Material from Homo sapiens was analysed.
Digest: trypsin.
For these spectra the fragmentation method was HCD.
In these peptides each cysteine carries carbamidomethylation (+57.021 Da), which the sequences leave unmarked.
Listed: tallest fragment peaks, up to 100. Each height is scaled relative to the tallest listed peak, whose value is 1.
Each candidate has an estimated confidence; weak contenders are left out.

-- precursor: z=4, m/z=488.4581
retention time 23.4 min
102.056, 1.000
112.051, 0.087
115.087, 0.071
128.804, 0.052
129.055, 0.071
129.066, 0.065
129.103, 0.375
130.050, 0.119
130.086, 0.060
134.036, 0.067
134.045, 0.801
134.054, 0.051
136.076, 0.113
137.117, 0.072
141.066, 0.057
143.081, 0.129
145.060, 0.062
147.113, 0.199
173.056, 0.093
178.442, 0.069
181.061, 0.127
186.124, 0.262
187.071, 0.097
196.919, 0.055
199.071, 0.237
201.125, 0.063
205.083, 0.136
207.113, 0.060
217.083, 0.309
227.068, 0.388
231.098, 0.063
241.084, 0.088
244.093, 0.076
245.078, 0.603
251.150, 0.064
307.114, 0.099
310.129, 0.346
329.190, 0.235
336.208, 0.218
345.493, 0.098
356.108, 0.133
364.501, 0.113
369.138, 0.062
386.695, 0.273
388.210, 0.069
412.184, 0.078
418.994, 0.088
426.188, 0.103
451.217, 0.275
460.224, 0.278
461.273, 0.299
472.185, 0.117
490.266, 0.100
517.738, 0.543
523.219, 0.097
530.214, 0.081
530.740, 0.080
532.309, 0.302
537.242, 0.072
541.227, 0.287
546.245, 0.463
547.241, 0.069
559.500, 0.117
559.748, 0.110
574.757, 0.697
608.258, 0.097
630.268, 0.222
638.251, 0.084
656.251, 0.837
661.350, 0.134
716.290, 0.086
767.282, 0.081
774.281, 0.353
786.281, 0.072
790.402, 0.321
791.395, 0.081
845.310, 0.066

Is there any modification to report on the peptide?
Yes, it bears deamidation on N10.

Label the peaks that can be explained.
a1 (102.056), AG internal (129.066), y1-H2O (129.103), y1-NH3 (130.086), DG-CO internal (145.060), y1 (147.113), DG internal (173.056), GK internal (186.124), EG internal (187.071), a2 (217.083), b2-H2O (227.068), EGG internal (244.093), b2 (245.078), y9+++ (345.493), y10+++ (364.501), y7-H2O++ (386.695), b4-H2O (412.184), y8-H2O++ (451.217), y8++ (460.224), y4 (461.273), y9++ (517.738), y5 (532.309), y10-H2O++ (537.242), b5-H2O (541.227), y10++ (546.245), y11++ (574.757), y12-H2O++ (630.268), b6-H2O (656.251), y6 (661.350), b15++ (774.281), b7-NH3 (786.281), y7 (790.402)

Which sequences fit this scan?
EDGKEDEGGN[Deamidated]EEEAGKEK
Chance of being right: 0.99
Lower-ranked matches: none found

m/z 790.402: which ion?
mz=790.402; ion=y7; description=the last 7 residues (EEAGKEK), charge 1+

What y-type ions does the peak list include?
y1, y4, y5, y6, y7, y8, y9, y10 and y11.